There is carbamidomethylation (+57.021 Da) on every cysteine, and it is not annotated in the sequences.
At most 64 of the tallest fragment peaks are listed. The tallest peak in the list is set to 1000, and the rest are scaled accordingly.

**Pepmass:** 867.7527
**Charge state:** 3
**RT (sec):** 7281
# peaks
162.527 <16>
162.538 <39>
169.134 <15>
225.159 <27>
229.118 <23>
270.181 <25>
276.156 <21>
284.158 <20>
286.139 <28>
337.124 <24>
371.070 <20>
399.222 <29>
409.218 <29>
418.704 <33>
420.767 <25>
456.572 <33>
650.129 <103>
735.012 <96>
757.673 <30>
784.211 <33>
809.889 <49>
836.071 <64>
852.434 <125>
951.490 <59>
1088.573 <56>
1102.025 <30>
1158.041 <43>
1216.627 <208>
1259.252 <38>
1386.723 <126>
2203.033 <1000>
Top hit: LGVEPSEDDCIAVQHVCAIVSFR, probability 0.90
Elemental formula: C111H177N31O37S2; Precursor error: -0.0 ppm; Bonds covered: 8 of 22; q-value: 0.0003; Precursor neutral mass: 2600.236 Da; Residues the ladder does not order: L1-V3, P5-I11, A12-V13, C17-V20, S21-R23
Explained peaks: y3 409.218, y7 852.434, y8 951.490, y9 1088.573, y10 1216.627, y12 1386.723, y19 2203.033, y19^2 1102.025, b3 270.181, b4 399.222, y20-NH3^2 1158.041, int VE 229.118, int GVE 286.139

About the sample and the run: Taxonomy: Carassius carassius. Sample details: material: brain; extract: phosphopeptides (TiO2 enrichment). Peptides were generated by digestion with trypsin. The spectra were recorded on Q Exactive.